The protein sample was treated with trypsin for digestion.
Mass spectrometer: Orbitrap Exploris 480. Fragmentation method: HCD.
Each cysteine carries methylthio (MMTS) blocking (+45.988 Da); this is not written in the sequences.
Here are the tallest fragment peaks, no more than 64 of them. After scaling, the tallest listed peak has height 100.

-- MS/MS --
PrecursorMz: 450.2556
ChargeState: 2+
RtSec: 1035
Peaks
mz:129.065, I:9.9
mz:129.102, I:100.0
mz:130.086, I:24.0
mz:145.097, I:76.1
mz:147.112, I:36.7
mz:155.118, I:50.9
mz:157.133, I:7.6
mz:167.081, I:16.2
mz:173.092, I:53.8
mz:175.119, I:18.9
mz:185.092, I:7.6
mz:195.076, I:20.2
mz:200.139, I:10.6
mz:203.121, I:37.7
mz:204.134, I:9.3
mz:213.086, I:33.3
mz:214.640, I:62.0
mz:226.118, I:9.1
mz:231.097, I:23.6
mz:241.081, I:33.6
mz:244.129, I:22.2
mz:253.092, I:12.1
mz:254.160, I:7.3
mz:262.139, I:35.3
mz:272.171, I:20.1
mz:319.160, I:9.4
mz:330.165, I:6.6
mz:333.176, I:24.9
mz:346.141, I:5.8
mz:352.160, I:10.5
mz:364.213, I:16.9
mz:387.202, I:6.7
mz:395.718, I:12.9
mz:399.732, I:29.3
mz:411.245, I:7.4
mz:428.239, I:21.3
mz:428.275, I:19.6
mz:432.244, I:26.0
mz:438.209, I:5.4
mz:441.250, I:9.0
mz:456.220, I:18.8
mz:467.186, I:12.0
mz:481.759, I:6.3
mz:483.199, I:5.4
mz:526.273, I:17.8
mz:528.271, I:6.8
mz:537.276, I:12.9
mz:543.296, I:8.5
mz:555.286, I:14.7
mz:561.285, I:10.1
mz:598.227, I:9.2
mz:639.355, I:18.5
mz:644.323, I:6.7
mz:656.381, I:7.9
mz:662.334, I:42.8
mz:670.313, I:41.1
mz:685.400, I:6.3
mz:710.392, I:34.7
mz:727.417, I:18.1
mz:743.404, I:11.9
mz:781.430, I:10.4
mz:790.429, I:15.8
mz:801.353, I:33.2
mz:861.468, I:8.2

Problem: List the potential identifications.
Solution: TAAIDRPR (0.99)

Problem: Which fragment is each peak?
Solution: 175.119 = y1, 272.171 = y2, 428.275 = y3, 543.296 = y4, 656.381 = y5, 727.417 = y6, 364.213 = y6++, 399.732 = y7++, 173.092 = b2, 244.129 = b3, 254.160 = y2-H2O, 411.245 = y3-NH3, 526.273 = y4-NH3, 639.355 = y5-NH3, 710.392 = y6-NH3, 781.430 = y7-NH3, 226.118 = b3-H2O, 145.097 = a2, 441.250 = precursor-H2O++
Likely co-fragmented peptide: EEETAKTEVADK/3 at m/z 450.55, with 147.112 = y1, 262.139 = y2, 333.176 = y3, 432.244 = y4, 561.285 = y5, 662.334 = y6, 790.429 = y7, 861.468 = y8